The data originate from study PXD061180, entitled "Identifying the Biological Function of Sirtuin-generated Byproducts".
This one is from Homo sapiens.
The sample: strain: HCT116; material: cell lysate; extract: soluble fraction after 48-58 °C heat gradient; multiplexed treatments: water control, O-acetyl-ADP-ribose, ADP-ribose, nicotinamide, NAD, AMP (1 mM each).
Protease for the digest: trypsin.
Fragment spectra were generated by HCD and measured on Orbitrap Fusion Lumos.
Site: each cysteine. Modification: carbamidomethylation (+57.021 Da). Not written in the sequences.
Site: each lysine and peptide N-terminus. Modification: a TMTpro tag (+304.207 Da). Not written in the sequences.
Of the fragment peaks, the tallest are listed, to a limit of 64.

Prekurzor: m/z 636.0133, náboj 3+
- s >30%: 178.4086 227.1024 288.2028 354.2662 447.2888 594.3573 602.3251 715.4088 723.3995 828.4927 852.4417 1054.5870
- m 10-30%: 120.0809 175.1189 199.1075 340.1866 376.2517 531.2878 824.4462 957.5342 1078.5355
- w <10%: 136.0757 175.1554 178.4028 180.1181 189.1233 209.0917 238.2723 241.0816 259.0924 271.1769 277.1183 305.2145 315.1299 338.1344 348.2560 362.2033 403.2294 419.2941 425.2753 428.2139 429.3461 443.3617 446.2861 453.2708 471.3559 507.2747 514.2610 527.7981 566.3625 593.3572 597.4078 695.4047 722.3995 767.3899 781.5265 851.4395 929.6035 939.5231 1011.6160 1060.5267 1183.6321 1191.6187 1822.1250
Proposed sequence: AAFEEPELLAQDIR
Confidence: 99%
Mods: only the fixed ones; Elemental formula: C79[13C]7H137N19[15N]2O27; Intensity explained: 77%; Protein match: Epoxide hydrolase 1 (EPHX1, P07099); Protein positions: 433-446; Taxon: Homo sapiens; Measured neutral mass: 1905.018 Da
Peak identities:
m/z 120.08: Imm-F
m/z 175.12: y1
m/z 199.11: internal EP-CO
m/z 209.09: internal EP-H2O
m/z 227.10: internal EP
m/z 241.08: internal EE-H2O
m/z 259.09: internal EE
m/z 271.18: y2-NH3
m/z 277.12: internal FE
m/z 288.20: y2
m/z 305.21: cleaved tag
m/z 315.13: internal AQD
m/z 340.19: internal PEL
m/z 348.26: a1
m/z 376.25: b1
m/z 403.23: y3
m/z 419.29: a2
m/z 428.21: internal LAQD
m/z 447.29: b2
m/z 453.27: internal PELL
m/z 514.26: y4-NH3
m/z 527.80: y9(2+)
m/z 531.29: y4
m/z 566.36: a3
m/z 594.36: b3
m/z 602.33: y5
m/z 695.40: a4
m/z 715.41: y6
m/z 723.40: b4
m/z 824.45: a5
m/z 828.49: y7
m/z 852.44: b5
m/z 939.52: y8-H2O
m/z 957.53: y8
m/z 1054.59: y9
m/z 1060.53: b7-H2O
m/z 1078.54: b7
m/z 1183.63: y10
m/z 1191.62: b8